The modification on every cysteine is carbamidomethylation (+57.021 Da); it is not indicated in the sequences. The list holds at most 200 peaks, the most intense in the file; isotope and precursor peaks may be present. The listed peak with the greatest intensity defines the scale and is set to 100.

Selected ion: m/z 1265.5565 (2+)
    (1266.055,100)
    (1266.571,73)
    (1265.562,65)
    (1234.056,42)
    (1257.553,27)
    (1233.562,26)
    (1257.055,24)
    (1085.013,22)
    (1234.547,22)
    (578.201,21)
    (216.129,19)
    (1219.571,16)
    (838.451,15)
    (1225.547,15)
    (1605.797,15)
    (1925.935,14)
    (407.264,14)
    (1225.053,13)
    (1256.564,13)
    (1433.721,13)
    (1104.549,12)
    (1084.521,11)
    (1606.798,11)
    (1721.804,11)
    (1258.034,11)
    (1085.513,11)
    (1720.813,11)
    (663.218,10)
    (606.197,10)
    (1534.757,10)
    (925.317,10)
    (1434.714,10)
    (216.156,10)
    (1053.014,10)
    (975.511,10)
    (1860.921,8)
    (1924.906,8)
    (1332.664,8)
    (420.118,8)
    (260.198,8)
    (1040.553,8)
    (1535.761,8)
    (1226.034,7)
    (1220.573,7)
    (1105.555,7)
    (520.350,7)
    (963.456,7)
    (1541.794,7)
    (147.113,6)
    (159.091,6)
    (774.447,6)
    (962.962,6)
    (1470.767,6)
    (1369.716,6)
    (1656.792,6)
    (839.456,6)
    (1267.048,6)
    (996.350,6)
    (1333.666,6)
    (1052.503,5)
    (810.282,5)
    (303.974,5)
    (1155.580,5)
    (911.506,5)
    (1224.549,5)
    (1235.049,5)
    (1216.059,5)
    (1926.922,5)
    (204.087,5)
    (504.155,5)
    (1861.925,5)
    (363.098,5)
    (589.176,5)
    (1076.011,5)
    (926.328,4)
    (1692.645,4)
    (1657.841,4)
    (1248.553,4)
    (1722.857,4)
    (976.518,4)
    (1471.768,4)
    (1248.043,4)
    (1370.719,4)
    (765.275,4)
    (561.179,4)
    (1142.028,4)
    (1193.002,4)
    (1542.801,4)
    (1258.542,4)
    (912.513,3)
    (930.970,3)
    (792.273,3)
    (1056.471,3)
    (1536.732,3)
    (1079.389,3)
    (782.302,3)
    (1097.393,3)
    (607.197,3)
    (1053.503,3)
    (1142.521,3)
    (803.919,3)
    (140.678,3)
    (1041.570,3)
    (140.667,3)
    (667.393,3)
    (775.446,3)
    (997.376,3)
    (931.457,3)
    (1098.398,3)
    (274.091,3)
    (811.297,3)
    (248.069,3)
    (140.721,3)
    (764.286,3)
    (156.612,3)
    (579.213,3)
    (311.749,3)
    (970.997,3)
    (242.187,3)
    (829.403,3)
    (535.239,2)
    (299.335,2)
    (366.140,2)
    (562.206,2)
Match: CSDGWGFDATTLDEHGNM(+15.99)LFLK (0.99)
Modified residues: oxidation on M18; Chemical formula: C110H160N28O37S2; Error: +1.7 ppm; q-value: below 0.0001; Organism: Bos taurus; Neutral mass: 2529.098 Da
Assignments: 147.113 -> y1; 159.091 -> imm. W; 242.187 -> y2-H2O; 248.069 -> b2; 260.198 -> y2; 363.098 -> b3; 407.264 -> y3; 420.118 -> b4; 520.350 -> y4; 578.201 -> a5; 606.197 -> b5; 607.197 -> b5 isotope; 663.218 -> b6; 667.393 -> y5; 774.447 -> y7-CH4SO; 775.446 -> y7-CH4SO isotope; 792.273 -> b7-H2O; 810.282 -> b7; 838.451 -> y7; 839.456 -> y7 isotope; 911.506 -> y8-CH4SO; 912.513 -> y8-CH4SO isotope; 925.317 -> b8; 926.328 -> b8 isotope; 962.962 -> y17++; 963.456 -> y17++ isotope; 975.511 -> y8; 976.518 -> y8 isotope; 996.350 -> b9; 997.376 -> b18-NH3++; 1040.553 -> y9-CH4SO; 1052.503 -> y19-CH4SO++; 1076.011 -> y19-NH3++; 1079.389 -> b10-H2O; 1084.521 -> y19++; 1085.013 -> y19++ isotope; 1085.513 -> y19++ 2nd isotope; 1097.393 -> b10; 1098.398 -> b10 isotope; 1104.549 -> y9; 1105.555 -> y9 isotope; 1142.028 -> y20++; 1142.521 -> y20++ isotope; 1155.580 -> y10-CH4SO; 1219.571 -> y10; 1220.573 -> y10 isotope; 1233.562 -> precursor-CH4SO++; 1234.056 -> precursor-CH4SO++ isotope; 1234.547 -> precursor-CH4SO++ 2nd isotope; 1235.049 -> precursor-CH4SO++ 3rd isotope; 1256.564 -> precursor-H2O++; 1257.055 -> precursor-NH3++; 1257.553 -> precursor-NH3++ isotope; 1265.562 -> precursor++; 1266.055 -> precursor++ isotope; 1332.664 -> y11; 1333.666 -> y11 isotope; 1369.716 -> y12-CH4SO; 1370.719 -> y12-CH4SO isotope; 1433.721 -> y12; 1434.714 -> y12 isotope; 1470.767 -> y13-CH4SO; 1471.768 -> y13-CH4SO isotope; 1534.757 -> y13; 1535.761 -> y13 isotope; 1541.794 -> y14-CH4SO; 1542.801 -> y14-CH4SO isotope; 1605.797 -> y14; 1606.798 -> y14 isotope; 1692.645 -> b15; 1720.813 -> y15; 1721.804 -> y15 isotope; 1860.921 -> y17-CH4SO; 1861.925 -> y17-CH4SO isotope; 1924.906 -> y17

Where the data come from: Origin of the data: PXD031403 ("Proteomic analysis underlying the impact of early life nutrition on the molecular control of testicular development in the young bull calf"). Species of origin: Bos taurus. Recorded for this sample: material: testes parenchyma. Peptides were generated by digestion with trypsin. Instrument used: Q Exactive. Fragmentation used: HCD.